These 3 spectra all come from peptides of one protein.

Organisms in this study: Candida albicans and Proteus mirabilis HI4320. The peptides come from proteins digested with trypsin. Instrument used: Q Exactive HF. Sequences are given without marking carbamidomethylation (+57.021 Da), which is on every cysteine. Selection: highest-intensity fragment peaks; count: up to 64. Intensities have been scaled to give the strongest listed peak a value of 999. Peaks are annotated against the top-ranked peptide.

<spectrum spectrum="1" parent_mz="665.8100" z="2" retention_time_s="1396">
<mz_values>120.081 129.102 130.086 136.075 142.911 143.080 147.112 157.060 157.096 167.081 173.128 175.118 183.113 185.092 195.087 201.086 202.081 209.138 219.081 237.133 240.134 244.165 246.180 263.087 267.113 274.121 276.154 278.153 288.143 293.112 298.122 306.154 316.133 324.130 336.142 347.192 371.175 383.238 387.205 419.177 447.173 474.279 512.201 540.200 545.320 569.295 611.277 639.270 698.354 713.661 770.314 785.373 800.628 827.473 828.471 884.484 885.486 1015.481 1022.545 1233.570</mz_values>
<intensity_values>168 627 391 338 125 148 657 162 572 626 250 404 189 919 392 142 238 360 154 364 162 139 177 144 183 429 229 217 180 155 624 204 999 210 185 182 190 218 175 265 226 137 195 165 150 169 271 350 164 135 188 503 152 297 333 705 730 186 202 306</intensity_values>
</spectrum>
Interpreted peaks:
y1	147.112
y2	246.180
y3	383.238
y5	569.295
y6	698.354
y7	785.373
y9	1015.481
y11	1233.570
b2	185.092
b3	316.133
b4	447.173
y1-H2O	129.102
y1-NH3	130.086
b2-H2O	167.081
b3-H2O	298.122
a2	157.096
a4	419.177
internal-GEH	324.130
Leading candidate: PSMMVSEGEHVK - 0.99

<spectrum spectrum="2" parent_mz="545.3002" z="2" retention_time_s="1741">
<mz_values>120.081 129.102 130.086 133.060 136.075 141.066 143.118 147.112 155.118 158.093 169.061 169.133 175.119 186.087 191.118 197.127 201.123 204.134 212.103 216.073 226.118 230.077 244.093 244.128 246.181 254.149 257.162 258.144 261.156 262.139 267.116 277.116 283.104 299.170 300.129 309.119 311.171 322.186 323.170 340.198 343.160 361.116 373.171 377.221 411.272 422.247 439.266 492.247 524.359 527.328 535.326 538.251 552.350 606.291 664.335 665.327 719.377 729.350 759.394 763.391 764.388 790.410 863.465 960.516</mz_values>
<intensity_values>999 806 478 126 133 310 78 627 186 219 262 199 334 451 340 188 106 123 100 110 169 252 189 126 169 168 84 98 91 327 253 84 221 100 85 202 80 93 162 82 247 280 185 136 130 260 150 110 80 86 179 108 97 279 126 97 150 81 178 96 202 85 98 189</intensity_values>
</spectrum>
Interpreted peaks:
y1	147.112
y2	262.139
y4	538.251
b1	155.118
b3	340.198
b4	439.266
b5	552.350
y1-H2O	129.102
y1-NH3	130.086
y2-H2O	244.128
y3-H2O	373.171
b3-H2O	322.186
b3-NH3	323.170
b5-NH3	535.326
a4	411.272
imm(F)	120.081
Leading candidate: (+26)-KGQVLFEDK - 0.85

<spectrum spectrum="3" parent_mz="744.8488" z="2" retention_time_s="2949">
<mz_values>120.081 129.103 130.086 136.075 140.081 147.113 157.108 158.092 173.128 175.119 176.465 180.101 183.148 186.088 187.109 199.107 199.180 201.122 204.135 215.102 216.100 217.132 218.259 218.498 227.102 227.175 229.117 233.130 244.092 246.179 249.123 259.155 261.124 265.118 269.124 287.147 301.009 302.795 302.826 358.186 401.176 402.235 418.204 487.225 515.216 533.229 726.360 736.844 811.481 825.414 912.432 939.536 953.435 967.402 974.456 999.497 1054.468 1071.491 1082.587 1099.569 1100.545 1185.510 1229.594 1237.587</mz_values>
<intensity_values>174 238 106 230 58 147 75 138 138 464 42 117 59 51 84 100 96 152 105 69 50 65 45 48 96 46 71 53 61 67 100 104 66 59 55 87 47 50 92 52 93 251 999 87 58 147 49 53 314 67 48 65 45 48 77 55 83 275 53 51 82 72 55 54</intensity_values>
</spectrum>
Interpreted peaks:
y1	175.119
y4	418.204
y5	533.229
y9	967.402
y11	1185.510
b7	825.414
b9	1071.491
y1-H2O	157.108
y1-NH3	158.092
y4-NH3	401.176
y5-H2O	515.216
b2-NH3	287.147
b3-NH3	358.186
b9-NH3	1054.468
internal-GGE	244.092
imm(F)	120.081
Leading candidate: RFAFTTTMN(deam)GGER - 0.99

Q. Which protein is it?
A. Na(+)-translocating NADH-quinone reductase subunit A (nqrA, B4EUT4, Proteus mirabilis).

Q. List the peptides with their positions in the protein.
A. PSMMVSEGEHVK (41-52), KGQVLFEDK (53-61), RFAFTTTMNGGER (360-372).

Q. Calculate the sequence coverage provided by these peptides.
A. 34 out of 446 residues (8%).